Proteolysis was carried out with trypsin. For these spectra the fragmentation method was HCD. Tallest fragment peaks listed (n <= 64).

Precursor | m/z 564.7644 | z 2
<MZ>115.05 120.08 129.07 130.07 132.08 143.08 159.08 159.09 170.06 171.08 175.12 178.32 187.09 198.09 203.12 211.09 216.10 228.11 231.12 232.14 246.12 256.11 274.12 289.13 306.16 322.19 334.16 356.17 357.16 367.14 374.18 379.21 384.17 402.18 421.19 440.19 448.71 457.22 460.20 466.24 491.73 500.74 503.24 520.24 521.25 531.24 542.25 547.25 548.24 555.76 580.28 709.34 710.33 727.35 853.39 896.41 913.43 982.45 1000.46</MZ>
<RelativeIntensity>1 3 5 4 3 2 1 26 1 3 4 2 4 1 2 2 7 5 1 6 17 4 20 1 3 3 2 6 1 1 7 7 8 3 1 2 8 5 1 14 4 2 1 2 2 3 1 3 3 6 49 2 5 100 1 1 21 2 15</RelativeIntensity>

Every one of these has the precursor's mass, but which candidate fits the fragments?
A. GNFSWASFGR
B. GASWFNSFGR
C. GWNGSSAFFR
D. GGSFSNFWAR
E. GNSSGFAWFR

Final answer: B, GASWFNSFGR.

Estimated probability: 99%
Ions assigned:
y(1)+ 175.12
y(2)+ 232.14
y(3)+ 379.21
y(4)+ 466.24
y(5)+ 580.28
y(6)+ 727.35
y(7)+ 913.43
y(7)++ 457.22
y(8)+ 1000.46
y(8)++ 500.74
b(2)+ 129.07
b(3)+ 216.10
b(4)+ 402.18
y(6)-H2O+ 709.34
y(6)-NH3+ 710.33
y(7)-NH3+ 896.41
y(7)-NH3++ 448.71
y(8)-H2O+ 982.45
y(8)-H2O++ 491.73
b(3)-H2O+ 198.09
b(4)-H2O+ 384.17
b(5)-H2O+ 531.24
a(4)+ 374.18
precursor-H2O++ 555.76
int AS 159.08
int SW-CO 246.12
int SW-H2O 256.11
int SW 274.12
int WF-CO 306.16
int WF 334.16
int SWF 421.19
immonium F 120.08
immonium W 159.09